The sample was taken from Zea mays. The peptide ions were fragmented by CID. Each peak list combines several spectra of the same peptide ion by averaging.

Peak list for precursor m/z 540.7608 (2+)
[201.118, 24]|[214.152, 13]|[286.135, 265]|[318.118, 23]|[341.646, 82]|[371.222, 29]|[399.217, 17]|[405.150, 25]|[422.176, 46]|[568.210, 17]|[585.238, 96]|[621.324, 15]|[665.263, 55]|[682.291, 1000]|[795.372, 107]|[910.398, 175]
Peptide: GLDLPYSC(cam)R
Assignment confidence: more likely than not, 65%
Alternative assignments: GIDLPYSC(cam)R, less likely, 30%
Assignments, taking the likeliest candidate:
| m/z | ion |
|---|---|
| 286.135 | b3 |
| 318.118 | y2-NH3 |
| 341.646 | y5^2 |
| 371.222 | a4 |
| 399.217 | b4 |
| 405.150 | y3-NH3 |
| 422.176 | y3 |
| 568.210 | y4-NH3 |
| 585.238 | y4 |
| 665.263 | y5-NH3 |
| 682.291 | y5 |
| 795.372 | y6 |
| 910.398 | y7 |